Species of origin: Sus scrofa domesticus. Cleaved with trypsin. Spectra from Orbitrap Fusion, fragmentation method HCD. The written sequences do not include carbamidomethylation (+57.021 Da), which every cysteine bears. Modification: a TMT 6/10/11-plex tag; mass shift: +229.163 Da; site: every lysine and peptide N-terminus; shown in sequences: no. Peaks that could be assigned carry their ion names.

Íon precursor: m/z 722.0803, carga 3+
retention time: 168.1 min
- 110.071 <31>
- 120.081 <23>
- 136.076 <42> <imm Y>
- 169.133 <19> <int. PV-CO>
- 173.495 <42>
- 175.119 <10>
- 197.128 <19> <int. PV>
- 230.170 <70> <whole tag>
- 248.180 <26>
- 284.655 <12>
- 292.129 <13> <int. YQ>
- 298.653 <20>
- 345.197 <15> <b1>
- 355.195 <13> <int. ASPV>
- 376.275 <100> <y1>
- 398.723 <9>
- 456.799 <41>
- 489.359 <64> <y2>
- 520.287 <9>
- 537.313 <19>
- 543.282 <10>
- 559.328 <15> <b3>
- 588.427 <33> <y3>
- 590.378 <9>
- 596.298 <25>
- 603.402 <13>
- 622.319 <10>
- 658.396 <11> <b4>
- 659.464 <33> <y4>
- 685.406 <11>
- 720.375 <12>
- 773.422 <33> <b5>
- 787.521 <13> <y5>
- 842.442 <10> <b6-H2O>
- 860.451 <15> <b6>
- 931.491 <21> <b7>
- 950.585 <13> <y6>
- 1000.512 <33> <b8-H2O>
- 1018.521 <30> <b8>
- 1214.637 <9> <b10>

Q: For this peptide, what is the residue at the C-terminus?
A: Lysine, written K.

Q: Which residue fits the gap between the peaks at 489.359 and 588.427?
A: The distance between the peaks is 99.068, which fits the residue mass of valine (V), 99.068.

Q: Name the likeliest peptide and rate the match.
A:
1. DLTVDSASPVYQAVIK (prob. 99%)

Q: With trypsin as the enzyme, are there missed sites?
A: Zero missed sites.